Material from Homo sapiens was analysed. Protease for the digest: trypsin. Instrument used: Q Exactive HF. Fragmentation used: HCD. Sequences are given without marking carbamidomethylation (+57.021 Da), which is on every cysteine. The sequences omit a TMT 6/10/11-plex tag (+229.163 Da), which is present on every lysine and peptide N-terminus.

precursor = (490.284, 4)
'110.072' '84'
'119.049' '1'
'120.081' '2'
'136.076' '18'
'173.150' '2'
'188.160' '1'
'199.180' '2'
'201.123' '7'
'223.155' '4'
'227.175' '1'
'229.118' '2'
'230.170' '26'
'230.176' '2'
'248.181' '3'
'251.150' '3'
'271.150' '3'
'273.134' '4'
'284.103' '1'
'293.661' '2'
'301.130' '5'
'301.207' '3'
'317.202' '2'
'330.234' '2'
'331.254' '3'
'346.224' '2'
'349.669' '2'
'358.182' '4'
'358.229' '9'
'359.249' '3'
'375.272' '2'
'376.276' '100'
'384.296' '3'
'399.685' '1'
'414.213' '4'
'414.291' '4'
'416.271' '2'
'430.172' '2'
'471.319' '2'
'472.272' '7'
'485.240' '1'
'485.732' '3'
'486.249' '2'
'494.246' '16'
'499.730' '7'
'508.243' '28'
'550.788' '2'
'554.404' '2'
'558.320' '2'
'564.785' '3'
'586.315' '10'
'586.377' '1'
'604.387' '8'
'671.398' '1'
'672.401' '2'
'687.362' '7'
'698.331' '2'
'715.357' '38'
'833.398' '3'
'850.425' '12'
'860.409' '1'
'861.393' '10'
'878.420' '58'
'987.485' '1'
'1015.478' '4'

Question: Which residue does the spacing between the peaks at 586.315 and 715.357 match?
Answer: The two peaks differ by 129.042; this matches glutamate (E), residue mass 129.043.

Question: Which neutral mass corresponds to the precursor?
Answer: By the relation M = (m/z − 1.00728) × 4, M is 1957.107 Da.

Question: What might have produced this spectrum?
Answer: QNNEYHILLDIK - near certain, 99%

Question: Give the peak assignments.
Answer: 110.072 = Imm-H, 136.076 = Imm-Y, 199.180 = int. IL-CO, 201.123 = int. LD-CO, 223.155 = int. HI-CO, 227.175 = int. IL, 229.118 = int. LD, 230.170 = tag ion, 251.150 = int. HI, 273.134 = int. YH-CO, 301.130 = int. YH, 330.234 = a1, 358.229 = b1, 359.249 = y1-NH3, 376.276 = y1, 414.213 = int. YHI, 430.172 = int. EYH, 472.272 = b2, 499.730 = b6-NH3^2, 508.243 = b6^2, 558.320 = a3, 564.785 = b7^2, 586.315 = b3, 586.377 = y3-H2O, 604.387 = y3, 687.362 = a4, 698.331 = b4-NH3, 715.357 = b4, 850.425 = a5, 860.409 = b5-H2O, 861.393 = b5-NH3, 878.420 = b5, 987.485 = a6, 1015.478 = b6

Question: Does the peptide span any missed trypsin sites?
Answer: Missed sites: 0.

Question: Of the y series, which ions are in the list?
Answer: y1 and y3.

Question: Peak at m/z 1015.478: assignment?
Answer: The peak at m/z 1015.478 is the ion b6, which here means the first 6 residues (QNNEYH), charge 1+.

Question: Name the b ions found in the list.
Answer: b1, b2, b3, b4, b5, b6 and b7.